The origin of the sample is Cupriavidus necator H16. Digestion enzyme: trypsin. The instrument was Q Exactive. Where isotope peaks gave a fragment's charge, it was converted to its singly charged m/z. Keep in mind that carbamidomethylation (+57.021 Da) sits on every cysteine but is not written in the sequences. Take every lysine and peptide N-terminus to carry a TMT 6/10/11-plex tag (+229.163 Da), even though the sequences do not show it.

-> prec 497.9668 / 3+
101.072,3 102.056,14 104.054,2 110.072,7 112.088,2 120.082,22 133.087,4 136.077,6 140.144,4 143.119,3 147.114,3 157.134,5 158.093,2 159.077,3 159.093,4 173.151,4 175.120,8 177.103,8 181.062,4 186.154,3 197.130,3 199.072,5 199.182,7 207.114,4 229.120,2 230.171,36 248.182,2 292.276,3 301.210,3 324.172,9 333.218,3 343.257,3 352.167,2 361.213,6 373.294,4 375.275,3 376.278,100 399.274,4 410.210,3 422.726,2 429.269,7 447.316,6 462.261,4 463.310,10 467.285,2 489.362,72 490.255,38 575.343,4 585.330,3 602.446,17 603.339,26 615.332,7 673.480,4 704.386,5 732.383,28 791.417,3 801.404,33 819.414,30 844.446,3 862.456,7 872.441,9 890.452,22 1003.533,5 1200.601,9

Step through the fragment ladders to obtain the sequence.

With m/z 497.9668 and charge 3+, the precursor has a neutral mass of 1490.879 Da.

Start at 19.018 (water plus a proton) and follow the y series from the C-terminus:
y1 376.278: +357.260 = K(+229.16)
y2 489.362: +113.084 = L/I
y3 602.446: +113.084 = L/I
y4 673.480: +71.034 = A
Mass difference, last y ion to MH+: 818.41 = a stretch of undetermined residues

Start at 1.007 (a proton) and follow the b series from the N-terminus:
b1 361.213: +360.206 = M with the terminal +229.16
b2 490.255: +129.042 = E
b3 603.339: +113.084 = L/I
b4 732.383: +129.044 = E
b5 819.414: +87.031 = S
b6 890.452: +71.038 = A
b7 1003.533: +113.081 = L/I
Going from the last b ion to the whole peptide (MH+ minus water): 470.34 = a gap that could be K(+229.16) + L/I

It matches MELESALLK, which is 1490.878 Da by calculation. The ladders do not distinguish L from I.

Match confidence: 0.99
Interpreted peaks:
m/z 376.28: y1
m/z 489.36: y2
m/z 602.45: y3
m/z 673.48: y4
m/z 361.21: b1
m/z 490.26: b2
m/z 603.34: b3
m/z 732.38: b4
m/z 819.41: b5
m/z 890.45: b6
m/z 1003.53: b7
m/z 585.33: b3-H2O
m/z 801.40: b5-H2O
m/z 872.44: b6-H2O
m/z 333.22: a1
m/z 462.26: a2
m/z 575.34: a3
m/z 704.39: a4
m/z 791.42: a5
m/z 862.46: a6
m/z 159.08: int SA
m/z 102.06: immonium E
m/z 104.05: immonium M
m/z 230.17: tag ion